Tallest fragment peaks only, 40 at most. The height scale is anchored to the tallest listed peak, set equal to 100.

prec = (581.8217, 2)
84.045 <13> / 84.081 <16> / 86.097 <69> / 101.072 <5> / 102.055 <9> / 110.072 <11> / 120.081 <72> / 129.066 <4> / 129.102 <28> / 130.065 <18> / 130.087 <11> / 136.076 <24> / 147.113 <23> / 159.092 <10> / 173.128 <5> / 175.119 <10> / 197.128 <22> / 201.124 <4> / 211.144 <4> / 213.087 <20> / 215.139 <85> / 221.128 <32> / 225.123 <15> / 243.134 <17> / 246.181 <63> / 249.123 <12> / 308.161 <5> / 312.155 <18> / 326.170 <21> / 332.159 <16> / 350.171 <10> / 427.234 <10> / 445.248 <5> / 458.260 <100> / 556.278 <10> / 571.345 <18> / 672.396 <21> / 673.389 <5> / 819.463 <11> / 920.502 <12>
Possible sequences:
* ELTFTIPDVK [high, 99%]
Chemical formula: C54H87N11O17
Monoisotopic mass: 1161.6281 Da
Precursor mass error: +0.6 ppm
Matched intensity: 83%
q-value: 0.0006
Order not fixed by the main ion series: E1-L2, P7-D8
Peak identities:
  147.113 y1
  246.181 y2
  458.260 y4
  571.345 y5
  672.396 y6
  819.463 y7
  920.502 y8
  243.134 b2
  129.102 y1-H2O
  130.087 y1-NH3
  225.123 b2-H2O
  326.170 b3-H2O
  102.055 a1
  215.139 a2
  211.144 int(IP)
  213.087 int(PD)
  221.128 int(TF-CO)
  249.123 int(TF)
  312.155 int(PDV)
  332.159 int(TFT-H2O)
  350.171 int(TFT)
  84.045 imm(E-H2O)
  84.081 imm(K-NH3)
  86.097 imm(L/I)
  120.081 imm(F)

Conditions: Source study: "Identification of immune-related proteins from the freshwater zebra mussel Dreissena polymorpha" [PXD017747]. Taxon: Dreissena polymorpha. Digestion of the proteins employed trypsin. Spectrometer: Q Exactive HF.